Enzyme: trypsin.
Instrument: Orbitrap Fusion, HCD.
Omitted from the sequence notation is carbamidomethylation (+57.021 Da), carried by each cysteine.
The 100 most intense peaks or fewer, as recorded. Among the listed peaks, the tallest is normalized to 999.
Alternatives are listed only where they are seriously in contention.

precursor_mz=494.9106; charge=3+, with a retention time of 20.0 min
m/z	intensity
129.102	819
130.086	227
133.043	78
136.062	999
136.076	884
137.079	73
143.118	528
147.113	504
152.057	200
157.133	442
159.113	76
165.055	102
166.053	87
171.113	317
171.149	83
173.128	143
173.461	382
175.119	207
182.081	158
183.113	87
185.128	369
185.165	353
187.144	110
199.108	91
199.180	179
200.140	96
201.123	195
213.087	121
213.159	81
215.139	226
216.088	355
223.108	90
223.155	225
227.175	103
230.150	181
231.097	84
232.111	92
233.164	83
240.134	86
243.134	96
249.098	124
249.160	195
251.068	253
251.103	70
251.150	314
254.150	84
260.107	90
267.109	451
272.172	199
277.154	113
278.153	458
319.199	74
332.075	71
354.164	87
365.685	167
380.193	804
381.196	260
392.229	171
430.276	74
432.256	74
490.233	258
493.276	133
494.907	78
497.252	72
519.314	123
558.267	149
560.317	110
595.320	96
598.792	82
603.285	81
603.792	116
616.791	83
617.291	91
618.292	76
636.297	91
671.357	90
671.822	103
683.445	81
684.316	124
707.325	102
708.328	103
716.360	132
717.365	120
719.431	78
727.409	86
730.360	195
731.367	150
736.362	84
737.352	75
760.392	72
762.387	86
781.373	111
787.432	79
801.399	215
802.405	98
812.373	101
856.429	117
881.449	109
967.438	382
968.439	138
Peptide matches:
1) HIGSYLQGHPDMK (0.99)
PTMs: none; Chemical formula: C65H99N19O19S; Matched intensity: 26%; Bonds covered: 8 of 12; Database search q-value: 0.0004; Order taken from the database: H1-I2, G3-Y5, P10-D11
Explained peaks: y1-H2O (129.102), y1-NH3 (130.086), imm(Y) (136.076), imm(Y)+i (137.079), y1 (147.113), a2 (223.155), b2 (251.150), y2 (278.153), y4 (490.233), precursor(3+) (494.907), b9(2+) (497.252), b5 (558.267), b11(2+) (603.285), b11(2+)+i (603.792), y11(2+) (616.791), y11(2+)+i (617.291), b6 (671.357), y6 (684.316), y7 (812.373), b8 (856.429)